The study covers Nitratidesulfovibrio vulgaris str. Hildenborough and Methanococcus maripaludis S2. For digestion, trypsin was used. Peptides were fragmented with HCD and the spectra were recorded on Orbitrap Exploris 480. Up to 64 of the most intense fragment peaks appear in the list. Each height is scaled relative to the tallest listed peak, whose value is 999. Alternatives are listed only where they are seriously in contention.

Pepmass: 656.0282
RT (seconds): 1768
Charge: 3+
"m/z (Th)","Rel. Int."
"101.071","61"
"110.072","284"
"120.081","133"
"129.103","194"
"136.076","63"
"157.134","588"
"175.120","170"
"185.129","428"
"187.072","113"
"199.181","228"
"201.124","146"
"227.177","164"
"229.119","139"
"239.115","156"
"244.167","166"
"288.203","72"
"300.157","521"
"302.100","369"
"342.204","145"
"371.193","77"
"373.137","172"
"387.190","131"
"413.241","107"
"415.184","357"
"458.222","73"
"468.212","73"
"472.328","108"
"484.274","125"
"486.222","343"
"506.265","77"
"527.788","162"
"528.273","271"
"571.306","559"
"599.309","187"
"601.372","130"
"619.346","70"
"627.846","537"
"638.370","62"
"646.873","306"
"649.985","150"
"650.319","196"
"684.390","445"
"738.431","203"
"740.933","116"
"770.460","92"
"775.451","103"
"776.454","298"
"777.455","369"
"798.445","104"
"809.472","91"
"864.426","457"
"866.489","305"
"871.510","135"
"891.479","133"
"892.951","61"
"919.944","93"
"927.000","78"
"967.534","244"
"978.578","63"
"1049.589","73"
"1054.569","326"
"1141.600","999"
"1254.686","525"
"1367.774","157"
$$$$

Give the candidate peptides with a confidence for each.
LADADIIISSTGAHEAIIR
Certainty: high

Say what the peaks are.
110.072 (imm(H)); 157.134 (a2); 175.120 (y1); 185.129 (b2); 187.072 (int(AD)); 199.181 (int(II-CO)); 201.124 (int(IS)); 227.177 (int(II)); 229.119 (int(DI)); 288.203 (y2); 300.157 (b3); 302.100 (int(DAD)); 342.204 (int(DII)); 371.193 (b4); 373.137 (int(ADAD)); 413.241 (int(ADII)); 415.184 (int(DADI)); 468.212 (b5-H2O); 472.328 (y4); 484.274 (y9 2+); 486.222 (b5); 527.788 (y10 2+); 571.306 (y11 2+); 599.309 (b6); 601.372 (y5); 627.846 (y12 2+); 684.390 (y13 2+); 738.431 (y6); 740.933 (y14 2+); 798.445 (y15 2+); 809.472 (y7); 866.489 (y8); 891.479 (y17 2+); 927.000 (y18 2+); 967.534 (y9); 1054.569 (y10); 1141.600 (y11); 1254.686 (y12); 1367.774 (y13)

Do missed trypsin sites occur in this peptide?
Zero missed sites.

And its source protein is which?
Glutamyl-tRNA reductase (hemA, Q72C23, Nitratidesulfovibrio vulgaris), residues 240 to 258.

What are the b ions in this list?
b2, b3, b4, b5 and b6.

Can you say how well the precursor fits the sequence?
The mass error is +4.9 ppm, as the calculated m/z is 656.0250.